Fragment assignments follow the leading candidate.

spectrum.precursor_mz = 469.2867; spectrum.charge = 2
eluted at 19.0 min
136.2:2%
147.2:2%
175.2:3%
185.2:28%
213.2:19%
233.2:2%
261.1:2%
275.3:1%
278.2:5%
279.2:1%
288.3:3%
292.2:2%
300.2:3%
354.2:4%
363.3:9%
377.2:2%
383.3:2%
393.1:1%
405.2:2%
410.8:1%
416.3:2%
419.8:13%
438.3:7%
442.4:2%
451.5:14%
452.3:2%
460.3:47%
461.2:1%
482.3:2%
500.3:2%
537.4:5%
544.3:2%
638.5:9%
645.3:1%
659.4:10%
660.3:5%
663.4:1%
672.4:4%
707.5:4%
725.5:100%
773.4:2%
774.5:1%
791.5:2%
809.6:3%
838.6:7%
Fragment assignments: 147.2 y1, 275.3 y2, 438.3 y3, 537.4 y4, 638.5 y5, 725.5 y6, 363.3 y6^2, 838.6 y7, 419.8 y7^2, 213.2 b2, 300.2 b3, 500.3 b5, 663.4 b6, 791.5 b7, 707.5 y6-H2O, 354.2 y6-H2O^2, 773.4 b7-H2O, 185.2 a2, 460.3 parent-H2O^2, 136.2 immonium Y
Best hit: VLSTVYKK, very high
Modified residues: none | Chemical formula: C44H76N10O12 | Monoisotopic mass: 936.5644 Da | Mass error: -5.9 ppm | Explained intensity: 78% | Backbone bonds with an ion: 7 of 7 | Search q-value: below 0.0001 | Protein match: Fructose-bisphosphate aldolase (AB1Y20_009812, A0AB34K5M0)

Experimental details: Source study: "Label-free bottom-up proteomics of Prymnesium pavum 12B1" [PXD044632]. Origin (species): Prymnesium parvum. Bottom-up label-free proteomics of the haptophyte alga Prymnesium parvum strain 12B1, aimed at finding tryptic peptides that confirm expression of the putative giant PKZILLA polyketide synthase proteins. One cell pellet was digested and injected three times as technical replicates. Recorded for this sample: strain: 12B1; material: lyophilized cell pellet; extract: tryptic peptides (urea/SDS lysate). Digestion was done with trypsin. Which instrument and fragmentation? Orbitrap Fusion and CID. Fragment m/z values are accurate only to about 0.5.